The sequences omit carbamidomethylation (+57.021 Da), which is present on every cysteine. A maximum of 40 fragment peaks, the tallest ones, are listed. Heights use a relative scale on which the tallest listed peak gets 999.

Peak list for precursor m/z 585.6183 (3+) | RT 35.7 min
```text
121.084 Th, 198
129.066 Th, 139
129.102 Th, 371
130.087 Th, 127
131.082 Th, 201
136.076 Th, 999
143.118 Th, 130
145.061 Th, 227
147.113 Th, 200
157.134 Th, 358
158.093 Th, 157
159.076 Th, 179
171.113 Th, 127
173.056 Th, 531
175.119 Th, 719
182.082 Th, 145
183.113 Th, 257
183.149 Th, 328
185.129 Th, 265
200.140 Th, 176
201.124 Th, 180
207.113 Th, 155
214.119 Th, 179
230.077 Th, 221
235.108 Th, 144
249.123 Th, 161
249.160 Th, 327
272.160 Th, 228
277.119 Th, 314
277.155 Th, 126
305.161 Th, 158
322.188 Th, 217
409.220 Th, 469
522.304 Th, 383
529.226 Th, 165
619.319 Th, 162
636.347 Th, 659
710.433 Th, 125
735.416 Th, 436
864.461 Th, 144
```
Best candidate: LANDDSQFEVNLSFR
P(correct): 99%
Mods: none
Theoretical neutral mass: 1753.8271 Da
Mass error: +3.4 ppm
Share of listed intensity explained: 40%
Backbone bonds with an ion: 9 of 14
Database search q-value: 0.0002
Protein: Type VI secretion system contractile sheath small subunit (tssB, A0A191W4D2)
Position in protein: 86-100
Assignments: a(2) (157.13), y(1)-NH3 (158.09), y(1) (175.12), b(2) (185.13), y(2)-NH3 (305.16), y(2) (322.19), y(3) (409.22), y(4) (522.30), b(5) (529.23), y(5)-NH3 (619.32), y(5) (636.35), y(6) (735.42), y(7) (864.46)

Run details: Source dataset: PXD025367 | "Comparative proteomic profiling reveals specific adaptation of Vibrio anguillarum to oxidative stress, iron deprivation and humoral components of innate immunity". This sample is of Vibrio anguillarum origin. The sample was digested using trypsin. For these measurements the instrument was Q Exactive and fragmentation was done by HCD.